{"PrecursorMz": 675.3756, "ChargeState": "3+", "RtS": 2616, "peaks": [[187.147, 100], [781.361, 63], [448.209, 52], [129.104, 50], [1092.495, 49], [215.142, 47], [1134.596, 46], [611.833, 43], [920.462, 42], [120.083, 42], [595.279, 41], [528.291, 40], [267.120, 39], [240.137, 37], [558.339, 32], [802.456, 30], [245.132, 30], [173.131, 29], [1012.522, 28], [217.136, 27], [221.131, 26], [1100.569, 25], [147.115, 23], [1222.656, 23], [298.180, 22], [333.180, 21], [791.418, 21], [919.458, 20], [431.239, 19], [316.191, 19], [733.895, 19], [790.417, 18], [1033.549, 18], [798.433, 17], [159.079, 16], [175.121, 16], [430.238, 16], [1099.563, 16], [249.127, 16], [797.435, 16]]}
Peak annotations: y1 +K at 147.12 | y9 at 1012.52 | y11 +PL at 1222.66 | y11^2 at 611.83 | y13^2 +PF at 733.90 | b8 at 802.46 | y1-18 at 129.10 | b5-18^2 at 221.13 | imm(F) at 120.08
Call: KTAASVPFPLSEEHAQLAK (uncertain)
Observed mass: 2023.105 Da

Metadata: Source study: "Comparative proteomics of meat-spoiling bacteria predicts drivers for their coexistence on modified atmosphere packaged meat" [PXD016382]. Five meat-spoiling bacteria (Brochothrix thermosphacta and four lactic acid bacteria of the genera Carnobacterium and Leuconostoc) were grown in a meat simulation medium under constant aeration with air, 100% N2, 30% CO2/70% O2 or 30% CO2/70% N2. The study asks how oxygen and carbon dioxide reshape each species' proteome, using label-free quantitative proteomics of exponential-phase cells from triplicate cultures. Sample details: material: bacterial cells; medium: meat simulation medium; time: exponential growth phase. Proteolysis: trypsin. Precursors were fragmented using HCD; instrument: Q Exactive HF-X.